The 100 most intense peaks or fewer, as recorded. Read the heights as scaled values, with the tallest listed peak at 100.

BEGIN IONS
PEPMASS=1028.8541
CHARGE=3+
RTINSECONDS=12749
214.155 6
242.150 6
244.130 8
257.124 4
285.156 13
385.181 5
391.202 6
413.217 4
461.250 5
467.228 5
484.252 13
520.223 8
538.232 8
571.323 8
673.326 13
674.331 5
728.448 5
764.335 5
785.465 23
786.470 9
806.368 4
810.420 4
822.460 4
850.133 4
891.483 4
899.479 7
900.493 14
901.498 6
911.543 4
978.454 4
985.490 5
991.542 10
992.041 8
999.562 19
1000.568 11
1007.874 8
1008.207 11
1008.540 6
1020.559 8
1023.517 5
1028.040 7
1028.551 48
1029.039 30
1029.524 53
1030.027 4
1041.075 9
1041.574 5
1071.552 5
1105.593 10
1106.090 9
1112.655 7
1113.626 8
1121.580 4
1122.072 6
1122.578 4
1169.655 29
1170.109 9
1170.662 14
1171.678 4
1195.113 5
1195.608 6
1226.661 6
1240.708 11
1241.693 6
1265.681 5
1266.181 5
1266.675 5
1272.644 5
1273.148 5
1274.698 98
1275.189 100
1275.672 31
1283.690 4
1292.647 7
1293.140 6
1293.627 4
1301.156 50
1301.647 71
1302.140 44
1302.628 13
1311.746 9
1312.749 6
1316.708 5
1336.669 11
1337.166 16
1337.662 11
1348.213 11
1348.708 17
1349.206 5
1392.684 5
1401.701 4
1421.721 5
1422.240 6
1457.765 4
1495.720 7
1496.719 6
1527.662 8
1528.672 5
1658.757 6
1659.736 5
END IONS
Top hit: unidentified
Precursor neutral mass: 3083.540 Da

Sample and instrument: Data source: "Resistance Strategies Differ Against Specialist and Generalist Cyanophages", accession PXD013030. Protein digestion was performed with trypsin. These are HCD spectra acquired on Q Exactive.